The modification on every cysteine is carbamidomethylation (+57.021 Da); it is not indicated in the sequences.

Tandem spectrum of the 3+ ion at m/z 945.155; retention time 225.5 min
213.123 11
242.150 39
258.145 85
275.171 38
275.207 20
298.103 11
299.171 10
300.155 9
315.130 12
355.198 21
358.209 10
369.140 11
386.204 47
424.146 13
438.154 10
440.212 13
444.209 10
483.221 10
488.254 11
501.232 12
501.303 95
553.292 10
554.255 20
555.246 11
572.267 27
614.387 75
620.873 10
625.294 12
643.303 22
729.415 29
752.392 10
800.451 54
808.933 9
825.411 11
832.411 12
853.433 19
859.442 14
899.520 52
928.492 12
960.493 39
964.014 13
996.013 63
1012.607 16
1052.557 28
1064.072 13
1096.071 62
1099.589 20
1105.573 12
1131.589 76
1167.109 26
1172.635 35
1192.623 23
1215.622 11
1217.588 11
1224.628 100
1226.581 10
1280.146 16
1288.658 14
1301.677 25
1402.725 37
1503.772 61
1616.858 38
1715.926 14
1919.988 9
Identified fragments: y2 at 275.207, y4 at 501.303, y5 at 614.387, y6 at 729.415, y7 at 800.451, y8 at 899.520, y9 at 1012.607, y10 at 1172.635, y11 at 1301.677, y12 at 1402.725, y13 at 1503.772, y13 2+ at 752.392, y14 at 1616.858, y14 2+ at 808.933, y15 at 1715.926, y17 at 1919.988, y17 2+ at 960.493, y18 2+ at 996.013, y19 2+ at 1052.557, y20 2+ at 1096.071, y21 2+ at 1131.589, y22 2+ at 1167.109, y23 2+ at 1224.628, y24 2+ at 1288.658, y24 3+ at 859.442, b3 at 258.145, b4 at 386.204, b5 at 501.232, b6 at 572.267, b7 at 643.303, b13 at 1217.588, y4-H2O 2+ at 242.150, y17-CH4SO 2+ at 928.492, y18-CH4SO 2+ at 964.014, y20-CH4SO 2+ at 1064.072, y21-CH4SO 2+ at 1099.589, y23-CH4SO 2+ at 1192.623, y23-H2O 2+ at 1215.622, y24-NH3 2+ at 1280.146, b5-H2O at 483.221, b6-H2O at 554.255, b6-NH3 at 555.246, b7-H2O at 625.294, b9-H2O at 825.411, a4 at 358.209, int. GLQ at 299.171, int. ADL at 300.155, int. QN[Deamidated]A at 315.130, int. PEK at 355.198
Candidate: SGLQN[Deamidated]AASIAGM[Oxidation]VLTTECIVADLPEKK
How sure: very strong
Next best: n/a
Modifications: deamidation on N5 and oxidation on M12
Chemical formula: C120H205N31O43S2
Monoisotopic mass: 2832.4249 Da
Cleavages seen: 21 of 26
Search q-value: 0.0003
Neutral mass: 2832.443 Da

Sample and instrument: Sample conditions: organism: Synechococcus; treatment: cyanophage infection. Enzyme: trypsin. Instrument = Q Exactive; fragmentation = HCD.